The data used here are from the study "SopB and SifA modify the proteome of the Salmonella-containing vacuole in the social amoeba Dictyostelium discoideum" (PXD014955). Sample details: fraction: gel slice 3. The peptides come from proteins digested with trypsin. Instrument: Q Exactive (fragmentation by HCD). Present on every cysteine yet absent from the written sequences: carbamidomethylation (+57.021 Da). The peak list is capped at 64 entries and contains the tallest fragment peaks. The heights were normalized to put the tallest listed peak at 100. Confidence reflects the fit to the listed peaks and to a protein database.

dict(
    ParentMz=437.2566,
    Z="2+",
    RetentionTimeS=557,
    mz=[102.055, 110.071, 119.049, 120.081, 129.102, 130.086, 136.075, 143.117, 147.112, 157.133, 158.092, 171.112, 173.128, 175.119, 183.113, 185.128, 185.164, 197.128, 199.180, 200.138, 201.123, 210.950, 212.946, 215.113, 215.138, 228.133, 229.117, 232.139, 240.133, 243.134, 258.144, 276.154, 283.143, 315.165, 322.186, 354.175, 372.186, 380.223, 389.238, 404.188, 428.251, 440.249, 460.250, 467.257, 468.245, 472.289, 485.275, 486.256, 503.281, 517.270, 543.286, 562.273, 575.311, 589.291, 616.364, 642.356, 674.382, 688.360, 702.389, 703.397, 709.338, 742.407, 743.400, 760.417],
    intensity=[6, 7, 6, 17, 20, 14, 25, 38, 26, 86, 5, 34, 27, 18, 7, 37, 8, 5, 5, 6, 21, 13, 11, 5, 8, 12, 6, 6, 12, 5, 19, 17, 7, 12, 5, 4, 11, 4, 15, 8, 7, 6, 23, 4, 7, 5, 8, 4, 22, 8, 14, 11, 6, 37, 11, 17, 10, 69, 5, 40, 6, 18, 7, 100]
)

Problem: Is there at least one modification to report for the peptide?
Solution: Modifications to report: none.

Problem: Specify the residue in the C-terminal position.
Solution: K = lysine.

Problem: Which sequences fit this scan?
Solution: LGSLNIEK (very strong, 99%)

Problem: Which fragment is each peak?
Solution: 147.112: y1, 276.154: y2, 389.238: y3, 503.281: y4, 616.364: y5, 703.397: y6, 760.417: y7, 171.112: b2, 258.144: b3, 485.275: b5, 129.102: y1-H2O, 130.086: y1-NH3, 486.256: y4-NH3, 742.407: y7-H2O, 240.133: b3-H2O, 467.257: b5-H2O, 468.245: b5-NH3, 143.117: a2, 428.251: prec-H2O++, 315.165: int SLN, 372.186: int GSLN, 102.055: immonium E